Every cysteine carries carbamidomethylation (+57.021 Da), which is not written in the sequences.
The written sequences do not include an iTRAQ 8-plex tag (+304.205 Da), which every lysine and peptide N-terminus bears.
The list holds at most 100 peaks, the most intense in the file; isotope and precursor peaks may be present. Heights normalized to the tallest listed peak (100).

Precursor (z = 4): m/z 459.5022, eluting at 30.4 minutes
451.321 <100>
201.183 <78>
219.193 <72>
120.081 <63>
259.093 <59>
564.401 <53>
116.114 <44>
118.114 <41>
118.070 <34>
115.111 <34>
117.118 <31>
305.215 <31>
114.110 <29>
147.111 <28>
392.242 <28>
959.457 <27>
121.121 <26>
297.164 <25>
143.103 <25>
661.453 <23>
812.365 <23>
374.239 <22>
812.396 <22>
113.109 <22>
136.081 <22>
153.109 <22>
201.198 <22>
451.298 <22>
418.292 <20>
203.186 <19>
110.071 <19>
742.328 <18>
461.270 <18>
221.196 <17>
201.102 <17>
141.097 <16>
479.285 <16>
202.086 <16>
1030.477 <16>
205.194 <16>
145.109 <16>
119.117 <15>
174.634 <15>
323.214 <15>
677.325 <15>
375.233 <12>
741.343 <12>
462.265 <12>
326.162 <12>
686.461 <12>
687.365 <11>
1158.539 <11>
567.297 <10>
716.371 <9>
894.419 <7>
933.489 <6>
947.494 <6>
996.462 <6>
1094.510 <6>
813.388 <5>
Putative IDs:
  SSM[Oxidation]DAFAQILK [0.99]
Molecular formula: C67[13C]14H135N19[15N]2O24S | Calculated monoisotopic mass: 1834.0120 Da | Precursor error: -17.6 ppm | Share of listed intensity explained: 40% | Backbone bonds with an ion: 9 of 10 | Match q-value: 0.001 | Measured neutral mass: 1833.980 Da
Peaks accounted for:
113.109	tag reporter
114.110	tag reporter
115.111	tag reporter
116.114	tag reporter
117.118	tag reporter
118.114	tag reporter
119.117	tag reporter
121.121	tag reporter
305.215	cleaved tag
392.242	b1
451.321	y1
461.270	b2-H2O
479.285	b2
564.401	y2
741.343	b4
812.365	b5
959.457	b6
1030.477	b7
1158.539	b8

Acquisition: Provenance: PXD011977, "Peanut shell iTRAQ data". Biological source: Arachis hypogaea. Recorded for this sample: run type: fraction series; material: shell; extract: high-pH reversed-phase peptide fraction; itraq channels: mixed treatment conditions. Enzyme: trypsin. Spectra from TripleTOF 5600.